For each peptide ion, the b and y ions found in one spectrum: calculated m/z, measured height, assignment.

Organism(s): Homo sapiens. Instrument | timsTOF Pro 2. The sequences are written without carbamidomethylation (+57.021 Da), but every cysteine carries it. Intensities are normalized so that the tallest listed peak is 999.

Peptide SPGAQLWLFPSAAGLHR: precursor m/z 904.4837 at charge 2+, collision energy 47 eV
313.1506  97 [b4]
441.2092  308 [b5]
482.2834  350 [y4]
553.3205  195 [y5]
554.2933  415 [b6]
711.3896  253 [y7]
740.3726  107 [b7]
808.4424  999 [y8]
853.4567  185 [b8]
955.5108  246 [y9]
1000.5251  217 [b9]
1068.5948  211 [y10]
1254.6742  269 [y11]
1255.6470  172 [b12]
1367.7583  204 [y12]

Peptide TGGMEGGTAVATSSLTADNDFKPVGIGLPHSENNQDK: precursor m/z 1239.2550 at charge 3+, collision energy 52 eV
476.1810  375 [b5]
590.2239  350 [b7]
691.2715  223 [b8]
762.3087  738 [b9]
861.3771  509 [b10]
866.9525  662 [y16^2]
932.4142  477 [b11]
940.4867  853 [y17^2]
971.4177  350 [y8]
1033.4619  153 [b12]
1068.4705  395 [y9]
1238.5760  827 [y11]
1239.5945  999 [b26^2]
1342.1515  414 [y25^2]
1428.1940  445 [y27^2]
1513.2467  337 [y29^2]
1620.7920  471 [y32^2]

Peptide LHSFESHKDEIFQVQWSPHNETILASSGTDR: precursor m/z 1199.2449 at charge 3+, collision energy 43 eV
614.2933  758 [b5]
693.3162  724 [y7]
749.3682  702 [y14^2]
838.3842  724 [b7]
966.4792  801 [b8]
1050.0027  659 [b17^2]
1137.0509  900 [y20^2]
1193.5929  999 [y21^2]

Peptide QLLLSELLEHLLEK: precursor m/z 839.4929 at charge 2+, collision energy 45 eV
276.1554  474 [y2]
355.2340  756 [b3]
502.3235  359 [y4]
555.3501  230 [b5]
639.3824  999 [y5]
684.3926  429 [b6]
768.4250  448 [y6]
994.5931  320 [y8]
1123.6357  199 [y9]
1323.7518  563 [y11]
1531.8730  115 [b13]

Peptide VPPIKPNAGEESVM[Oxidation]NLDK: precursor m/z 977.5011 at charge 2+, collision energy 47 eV
294.1812  411 [b3]
407.2653  500 [b4]
489.2667  438 [y4]
535.3602  999 [b5]
874.5145  411 [b9]
1003.5571  208 [b10]
1322.5892  300 [y12]
1419.6421  300 [y13]
1547.7369  110 [y14]

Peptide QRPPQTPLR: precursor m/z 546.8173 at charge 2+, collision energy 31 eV
285.1670  295 [b2]
288.2030  128 [y2]
382.2197  184 [b3]
385.2558  193 [y3]
479.2725  109 [b4]
486.3035  136 [y4]
607.3311  241 [b5]
614.3621  159 [y5]
708.3787  475 [b6]
711.4148  243 [y6]
808.4676  999 [y7]
918.5156  237 [b8]

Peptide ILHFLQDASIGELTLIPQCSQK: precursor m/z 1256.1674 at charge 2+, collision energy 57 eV
364.2343  500 [b3]
511.3027  352 [b4]
522.2341  221 [y4]
624.3868  356 [b5]
747.3454  999 [y6]
752.4454  166 [b6]
860.4294  225 [y7]
867.4723  395 [b7]
938.5094  290 [b8]
1025.5415  182 [b9]
1074.5612  558 [y9]
1138.6255  321 [b10]
1187.6453  217 [y10]
1195.6470  345 [b11]